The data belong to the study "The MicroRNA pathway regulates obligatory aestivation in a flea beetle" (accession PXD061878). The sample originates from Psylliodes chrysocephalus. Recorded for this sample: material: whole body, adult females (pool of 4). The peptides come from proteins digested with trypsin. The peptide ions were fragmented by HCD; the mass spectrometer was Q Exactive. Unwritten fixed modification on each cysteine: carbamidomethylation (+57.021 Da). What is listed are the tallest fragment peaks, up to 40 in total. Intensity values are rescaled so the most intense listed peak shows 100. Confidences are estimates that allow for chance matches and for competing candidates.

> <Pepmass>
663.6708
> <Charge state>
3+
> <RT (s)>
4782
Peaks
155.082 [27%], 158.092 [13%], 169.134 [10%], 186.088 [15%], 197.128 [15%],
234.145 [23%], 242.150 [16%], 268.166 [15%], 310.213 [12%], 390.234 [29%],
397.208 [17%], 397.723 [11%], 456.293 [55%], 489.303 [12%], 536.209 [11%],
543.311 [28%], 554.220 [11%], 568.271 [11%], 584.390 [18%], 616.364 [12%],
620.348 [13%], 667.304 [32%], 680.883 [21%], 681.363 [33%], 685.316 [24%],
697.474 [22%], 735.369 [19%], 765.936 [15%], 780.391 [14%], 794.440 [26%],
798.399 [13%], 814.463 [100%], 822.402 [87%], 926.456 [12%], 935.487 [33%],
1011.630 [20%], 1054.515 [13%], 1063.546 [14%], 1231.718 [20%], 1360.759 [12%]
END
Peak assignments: {"822.402": "y8", "935.487": "y9", "667.304": "b8-H2O", "390.234": "y4", "685.316": "b8", "234.145": "y2", "735.369": "y7", "1063.546": "y10", "780.391": "b9-H2O", "798.399": "b9", "1054.515": "b11", "620.348": "y6", "489.303": "y5", "926.456": "b10", "554.220": "b7-H2O"}
Peptide call: EGSGPSGLLQQISDMVGVSK - near certain, 99%
PTMs: none
Chemical formula: C83H141N23O31S
Share of listed intensity explained: 38%
Cleavages seen: 10 of 19
Order taken from the database: E1-L8, G17-V18, S19-K20